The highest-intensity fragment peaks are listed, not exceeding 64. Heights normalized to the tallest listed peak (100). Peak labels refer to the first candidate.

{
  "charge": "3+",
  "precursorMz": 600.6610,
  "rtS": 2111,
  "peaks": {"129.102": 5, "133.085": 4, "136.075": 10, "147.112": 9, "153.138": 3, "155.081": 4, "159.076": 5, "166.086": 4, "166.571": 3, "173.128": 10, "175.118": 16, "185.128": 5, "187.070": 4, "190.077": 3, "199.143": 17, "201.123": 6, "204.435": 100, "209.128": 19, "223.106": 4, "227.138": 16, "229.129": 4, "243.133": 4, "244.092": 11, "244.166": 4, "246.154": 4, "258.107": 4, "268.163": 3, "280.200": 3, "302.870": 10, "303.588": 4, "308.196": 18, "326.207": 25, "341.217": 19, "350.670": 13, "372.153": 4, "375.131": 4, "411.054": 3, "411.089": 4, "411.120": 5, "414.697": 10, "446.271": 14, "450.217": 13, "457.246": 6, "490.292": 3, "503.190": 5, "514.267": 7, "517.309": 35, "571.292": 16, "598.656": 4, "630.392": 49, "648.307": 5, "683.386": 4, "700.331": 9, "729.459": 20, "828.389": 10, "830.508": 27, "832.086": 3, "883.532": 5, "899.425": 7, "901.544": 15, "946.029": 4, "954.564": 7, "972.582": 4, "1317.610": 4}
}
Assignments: 175.118 [y1], 246.154 [y2], 446.271 [y4], 517.309 [y5], 630.392 [y6], 729.459 [y7], 830.508 [y8], 901.544 [y9], 972.582 [y10], 227.138 [b2], 326.207 [b3], 457.246 [b4], 514.267 [b5], 571.292 [b6], 700.331 [b7], 828.389 [b8], 899.425 [b9], 229.129 [y2-NH3], 883.532 [y9-H2O], 954.564 [y10-H2O], 209.128 [b2-H2O], 308.196 [b3-H2O], 199.143 [a2], 159.076 [internal-GE-CO], 173.128 [internal-TV-CO], 185.128 [internal-LA], 187.070 [internal-GE], 201.123 [internal-TV], 244.092 [internal-GGE], 258.107 [internal-EQ], 372.153 [internal-GGEQ], 375.131 [internal-MGGE]
Top hit: (+26)-ISVMGGEQAATVLATVAR
Conf.: 0.85
Alternatives: none
Modifications: an acetaldehyde adduct on the N-terminus; Calculated mass: 1798.9611 Da; Precursor mass error: +0.0 ppm; Share of listed intensity explained: 59%; Cleavages seen: 15 of 17; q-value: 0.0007; Source protein: Methylcrotonoyl-CoA carboxylase beta chain, mitochondrial (Mccc2, Q3ULD5); Protein's organism: Mus musculus; Observed mass: 1798.961 Da; Residues the ladder does not order: I1-S2, T15-V16

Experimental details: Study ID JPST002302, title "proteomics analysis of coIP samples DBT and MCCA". This one is from Mus musculus. Sample details: treatment: anti-MCCA antibody pull-down. Digestion enzyme: trypsin. Acquisition: HCD on Q Exactive.